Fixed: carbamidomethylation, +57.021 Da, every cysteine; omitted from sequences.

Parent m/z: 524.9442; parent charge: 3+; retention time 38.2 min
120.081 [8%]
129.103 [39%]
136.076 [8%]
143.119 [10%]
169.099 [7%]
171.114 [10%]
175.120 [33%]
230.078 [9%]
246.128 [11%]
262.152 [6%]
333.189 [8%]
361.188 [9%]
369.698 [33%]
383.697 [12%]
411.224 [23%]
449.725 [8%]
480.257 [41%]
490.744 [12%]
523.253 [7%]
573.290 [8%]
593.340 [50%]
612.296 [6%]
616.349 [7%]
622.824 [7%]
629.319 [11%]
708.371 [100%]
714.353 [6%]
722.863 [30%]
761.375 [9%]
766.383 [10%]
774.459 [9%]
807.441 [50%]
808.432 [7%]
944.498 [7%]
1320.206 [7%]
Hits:
#1 KGLENSHVDIFASR	high, 99%
Modifications: none
Formula: C68H109N21O22
Calculated mass: 1571.8056 Da
Mass error: +3.3 ppm
Share of listed intensity explained: 73%
Bond coverage: 10 of 13
From protein: Glutathione reductase (gor, Q57DB7)
Residues: 101-114
Stretches of unproven order: G2-E4, N5-S6
Peak assignments:
120.081 → immonium F
143.119 → int GL-CO
169.099 → b2-NH3
171.114 → int GL
175.120 → y1
262.152 → y2
333.189 → y3
383.697 → b7++
411.224 → b4-NH3
480.257 → y4
490.744 → b9++
573.290 → y10++
593.340 → y5
612.296 → b6-NH3
629.319 → b6
708.371 → y6
714.353 → y13-NH3++
722.863 → y13++
766.383 → b7
807.441 → y7
944.498 → y8

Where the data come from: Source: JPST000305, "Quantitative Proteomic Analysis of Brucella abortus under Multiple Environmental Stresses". The sample material stems from Brucella abortus. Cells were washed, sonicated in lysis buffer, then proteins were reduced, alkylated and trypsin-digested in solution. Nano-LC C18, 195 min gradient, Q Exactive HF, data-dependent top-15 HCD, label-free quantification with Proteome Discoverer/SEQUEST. Recorded for this sample: strain: 104-M; material: cells. Peptides were generated by digestion with trypsin.